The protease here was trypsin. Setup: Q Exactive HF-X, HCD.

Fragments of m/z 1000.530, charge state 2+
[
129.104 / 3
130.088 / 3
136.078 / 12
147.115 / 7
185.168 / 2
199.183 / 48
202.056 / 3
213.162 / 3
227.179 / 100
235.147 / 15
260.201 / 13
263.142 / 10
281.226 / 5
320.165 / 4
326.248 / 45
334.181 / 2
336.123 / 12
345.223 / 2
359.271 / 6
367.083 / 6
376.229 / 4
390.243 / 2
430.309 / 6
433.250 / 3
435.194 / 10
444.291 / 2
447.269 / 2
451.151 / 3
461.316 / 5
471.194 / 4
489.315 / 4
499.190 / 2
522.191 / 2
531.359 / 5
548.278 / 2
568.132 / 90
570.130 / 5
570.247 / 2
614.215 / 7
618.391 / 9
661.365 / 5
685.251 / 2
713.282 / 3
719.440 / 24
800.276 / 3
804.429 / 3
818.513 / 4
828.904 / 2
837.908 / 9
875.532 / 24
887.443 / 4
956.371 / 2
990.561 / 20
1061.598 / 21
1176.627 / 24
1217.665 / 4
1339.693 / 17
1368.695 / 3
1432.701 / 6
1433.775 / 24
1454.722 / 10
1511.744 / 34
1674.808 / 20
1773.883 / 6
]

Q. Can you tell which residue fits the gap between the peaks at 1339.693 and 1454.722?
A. Observed difference: 115.029. Matching residue: aspartate (D). Residue mass: 115.027.

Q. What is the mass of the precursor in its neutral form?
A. 1999.045 Da, from (m/z − 1.00728) × 2.

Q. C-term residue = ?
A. Lysine, i.e. K.

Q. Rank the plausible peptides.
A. IIVYGDYDADGVTSTAVLK, 0.99

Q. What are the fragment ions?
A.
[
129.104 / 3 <y1-H2O>
130.088 / 3 <y1-NH3>
136.078 / 12 <Y immonium>
147.115 / 7 <y1>
185.168 / 2 <internal IV-CO>
199.183 / 48 <a2>
202.056 / 3 <none>
213.162 / 3 <internal IV>
227.179 / 100 <b2>
235.147 / 15 <internal VY-CO>
260.201 / 13 <y2>
263.142 / 10 <internal VY>
281.226 / 5 <none>
320.165 / 4 <internal VYG>
326.248 / 45 <b3>
334.181 / 2 <none>
336.123 / 12 <internal YGD>
345.223 / 2 <none>
359.271 / 6 <y3>
367.083 / 6 <none>
376.229 / 4 <internal IVY>
390.243 / 2 <none>
430.309 / 6 <y4>
433.250 / 3 <internal IVYG>
435.194 / 10 <internal VYGD>
444.291 / 2 <none>
447.269 / 2 <none>
451.151 / 3 <internal GDYD>
461.316 / 5 <a4>
471.194 / 4 <none>
489.315 / 4 <b4>
499.190 / 2 <internal YGDY>
522.191 / 2 <none>
531.359 / 5 <y5>
548.278 / 2 <none>
568.132 / 90 <none>
570.130 / 5 <none>
570.247 / 2 <none>
614.215 / 7 <none>
618.391 / 9 <y6>
661.365 / 5 <b6>
685.251 / 2 <none>
713.282 / 3 <none>
719.440 / 24 <y7>
800.276 / 3 <none>
804.429 / 3 <none>
818.513 / 4 <y8>
828.904 / 2 <y16-H2O++>
837.908 / 9 <y16++>
875.532 / 24 <y9>
887.443 / 4 <y17++>
956.371 / 2 <none>
990.561 / 20 <y10>
1061.598 / 21 <y11>
1176.627 / 24 <y12>
1217.665 / 4 <none>
1339.693 / 17 <y13>
1368.695 / 3 <none>
1432.701 / 6 <none>
1433.775 / 24 <none>
1454.722 / 10 <y14>
1511.744 / 34 <y15>
1674.808 / 20 <y16>
1773.883 / 6 <y17>
]